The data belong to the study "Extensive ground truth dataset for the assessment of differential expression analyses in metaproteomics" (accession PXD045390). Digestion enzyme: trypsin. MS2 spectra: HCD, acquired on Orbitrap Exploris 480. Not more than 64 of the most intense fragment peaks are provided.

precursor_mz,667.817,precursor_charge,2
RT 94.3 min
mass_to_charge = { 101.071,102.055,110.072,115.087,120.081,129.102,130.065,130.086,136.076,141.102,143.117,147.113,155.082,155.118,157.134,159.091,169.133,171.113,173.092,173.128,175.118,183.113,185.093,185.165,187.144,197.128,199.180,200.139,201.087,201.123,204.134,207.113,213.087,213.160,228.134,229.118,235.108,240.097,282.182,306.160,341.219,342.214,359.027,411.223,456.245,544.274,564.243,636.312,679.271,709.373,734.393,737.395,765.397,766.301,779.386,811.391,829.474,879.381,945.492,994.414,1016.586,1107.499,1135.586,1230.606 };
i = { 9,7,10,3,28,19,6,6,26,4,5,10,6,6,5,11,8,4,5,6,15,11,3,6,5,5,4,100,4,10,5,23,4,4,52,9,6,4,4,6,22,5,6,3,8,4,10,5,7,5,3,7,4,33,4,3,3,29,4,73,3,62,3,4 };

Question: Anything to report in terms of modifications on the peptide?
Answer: No, nothing to report.

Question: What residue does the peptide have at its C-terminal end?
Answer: Arginine, symbol R.

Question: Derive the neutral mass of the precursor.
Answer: Neutral mass = 2 × (m/z − 1.00728) = 1333.619 Da.

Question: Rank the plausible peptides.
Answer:
1. NLLDLSDEEMR: confident

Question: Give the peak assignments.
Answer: 102.055 = Imm-E, 173.128 = int LS-CO, 175.118 = y1, 183.113 = int LS-H2O, 200.139 = a2, 201.123 = int LS, 228.134 = b2, 229.118 = int LD, 306.160 = y2, 341.219 = b3, 456.245 = b4, 564.243 = y4, 679.271 = y5, 766.301 = y6, 879.381 = y7, 994.414 = y8, 1107.499 = y9

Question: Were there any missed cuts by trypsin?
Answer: Missed cleavages: none.